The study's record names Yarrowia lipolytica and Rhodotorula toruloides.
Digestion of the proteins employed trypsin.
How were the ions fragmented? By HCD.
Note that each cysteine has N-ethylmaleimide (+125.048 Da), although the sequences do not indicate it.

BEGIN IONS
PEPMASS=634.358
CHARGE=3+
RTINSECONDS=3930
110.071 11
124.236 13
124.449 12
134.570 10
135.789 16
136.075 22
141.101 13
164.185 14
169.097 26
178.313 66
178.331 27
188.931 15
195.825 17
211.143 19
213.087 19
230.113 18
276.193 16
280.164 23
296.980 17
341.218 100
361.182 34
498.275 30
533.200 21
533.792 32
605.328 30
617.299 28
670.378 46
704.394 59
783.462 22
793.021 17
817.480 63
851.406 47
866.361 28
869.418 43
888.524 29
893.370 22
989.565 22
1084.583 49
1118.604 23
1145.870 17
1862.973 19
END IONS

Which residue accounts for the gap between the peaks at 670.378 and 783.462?
A residue mass of 113.084, that of leucine or isoleucine (L/I), matches the observed gap of 113.084.

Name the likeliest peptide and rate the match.
1. KTEPTLIETAIVYTPPK - 99%

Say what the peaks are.
* 341.218 = y_3
* 605.328 = y_5
* 704.394 = y_6
* 817.480 = y_7
* 888.524 = y_8
* 989.565 = y_9
* 1118.604 = y_10
* 670.378 = b_6
* 783.462 = b_7
* 1084.583 = b_10
* 498.275 = b_9-H2O(2+)
* 533.792 = b_10-H2O(2+)
* 136.075 = imm. Y

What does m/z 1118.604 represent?
The ion y_10 accounts for m/z 1118.604: the last 10 residues (ETAIVYTPPK), charge 1+.

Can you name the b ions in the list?
b6, b7 and b10.

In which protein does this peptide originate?
RHTO0S09e07470g1_1 (RHTO0S_09e07470g, A0A061B4D8, Rhodotorula toruloides), residues 205 to 221; it is shared, with other genes numbering 2.